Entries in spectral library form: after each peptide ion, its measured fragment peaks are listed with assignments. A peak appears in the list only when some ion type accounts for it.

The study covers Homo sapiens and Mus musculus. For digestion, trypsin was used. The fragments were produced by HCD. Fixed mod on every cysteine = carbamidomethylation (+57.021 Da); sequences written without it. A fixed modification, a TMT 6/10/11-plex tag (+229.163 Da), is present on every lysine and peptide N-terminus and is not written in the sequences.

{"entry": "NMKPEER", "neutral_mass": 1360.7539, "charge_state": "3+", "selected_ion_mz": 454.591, "mz_array": [112.087,158.092,175.119,230.170,287.135,304.161,344.213,356.146,416.760,444.264,447.261,465.286,475.253,509.780,513.229,529.808,594.322], "intensity_array": [8,11,76,100,7,79,27,9,52,5,8,5,17,12,6,54,28], "ann": ["imm(R-NH3)","y1-NH3+","y1+","tag ion","y2-NH3+","y2+","b1+","int PEE","b3++","y5++","a2+","b4++","b2+","y6++","y4-NH3+","b5++","b6++"]}
Chance of being right: 98%

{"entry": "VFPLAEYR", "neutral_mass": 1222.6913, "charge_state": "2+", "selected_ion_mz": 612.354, "mz_array": [112.087,120.080,136.075,158.092,175.118,183.149,211.144,230.169,282.180,301.243,321.155,329.238,338.181,411.224,448.310,476.306,538.261,573.358,603.347,658.448,686.443,729.482,731.374,748.396,757.478,858.525,878.441,886.519,895.464], "intensity_array": [4,6,21,13,48,4,5,100,10,39,20,62,100,12,10,64,5,5,7,7,27,6,7,36,32,12,5,43,44], "ann": ["imm(R-NH3)","imm(F)","imm(Y)","y1-NH3+","y1+","int PL-CO","int PL","tag ion","int PLA","a1+","y2-NH3+","b1+","y2+","int PLAE","a2+","b2+","y4+","b3+","precursor-H2O++","a4+","b4+","a5+","y6-NH3+","y6+","b5+","a6+","y7-NH3+","b6+","y7+"]}
Chance of being right: 99%

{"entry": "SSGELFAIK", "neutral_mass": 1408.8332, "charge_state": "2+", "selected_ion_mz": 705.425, "mz_array": [120.081,230.170,274.105,289.207,317.202,376.276,404.234,461.255,489.360,560.397,562.305,590.299,675.389,685.373,696.419,703.382,707.466,820.548,822.456,850.450,893.491,903.478,921.487,949.586,1034.572,1093.639], "intensity_array": [5,100,2,11,19,73,10,10,30,31,14,47,9,2,20,43,25,12,9,42,5,2,49,3,24,13], "ann": ["imm(F)","tag ion","int SGE","a1+","b1+","y1+","b2+","b3+","y2+","y3+","a4+","b4+","a5+","b5-H2O+","precursor-H2O++","b5+","y4+","y5+","a6+","b6+","a7+","b7-H2O+","b7+","y6+","b8+","y8+"]}
Chance of being right: 99%